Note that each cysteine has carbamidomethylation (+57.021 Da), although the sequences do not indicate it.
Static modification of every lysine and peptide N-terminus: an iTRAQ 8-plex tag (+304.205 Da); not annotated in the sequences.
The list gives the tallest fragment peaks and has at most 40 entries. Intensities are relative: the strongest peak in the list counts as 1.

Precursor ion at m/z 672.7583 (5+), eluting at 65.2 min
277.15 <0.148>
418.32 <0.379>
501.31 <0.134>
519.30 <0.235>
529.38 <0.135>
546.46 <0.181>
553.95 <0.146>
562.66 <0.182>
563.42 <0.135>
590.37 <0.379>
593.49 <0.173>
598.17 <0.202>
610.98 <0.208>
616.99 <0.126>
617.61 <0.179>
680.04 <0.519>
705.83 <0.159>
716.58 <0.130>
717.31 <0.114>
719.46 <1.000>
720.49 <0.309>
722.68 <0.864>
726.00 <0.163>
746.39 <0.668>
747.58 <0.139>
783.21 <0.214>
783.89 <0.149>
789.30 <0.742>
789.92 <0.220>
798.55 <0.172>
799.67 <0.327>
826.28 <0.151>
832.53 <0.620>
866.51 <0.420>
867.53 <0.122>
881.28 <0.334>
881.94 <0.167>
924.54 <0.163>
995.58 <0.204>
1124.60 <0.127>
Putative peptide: LTAEFEEAQSTACRLQEELEKLR
Certainty: confident
PTMs: only the fixed ones | Molecular formula: C130[13C]14H239N39[15N]2O48S | Precursor error: -3.0 ppm | Explained intensity: 69% | Cleavages seen: 14 of 22 | Source protein: Ribosome-binding protein 1 (Rrbp1, F1M853) | Protein positions: 1354-1376 | Measured neutral mass: 3358.755 Da
Explained peaks: 418.32 b1+; 501.31 b2-H2O+; 519.30 b2+; 546.46 y6++; 590.37 b3+; 593.49 y11+++; 616.99 y12+++; 680.04 y14+++; 705.83 b10++; 719.46 b4+; 720.49 y3+; 722.68 y15+++; 746.39 y16+++; 789.30 y17+++; 832.53 y4-NH3+ or y18+++; 866.51 b5+; 867.53 b5+ isotope; 881.28 y19+++; 995.58 b6+; 1124.60 b7+

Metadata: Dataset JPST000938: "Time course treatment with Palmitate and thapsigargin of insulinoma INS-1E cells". The sample material stems from Rattus rattus. Experimental condition: material: INS-1E insulinoma cells; strain: INS-1E. Peptides were produced with trypsin as the protease. Fragmentation was carried out by CID, with LTQ Orbitrap Velos as the instrument. Fragment tolerance: 0.5 m/z.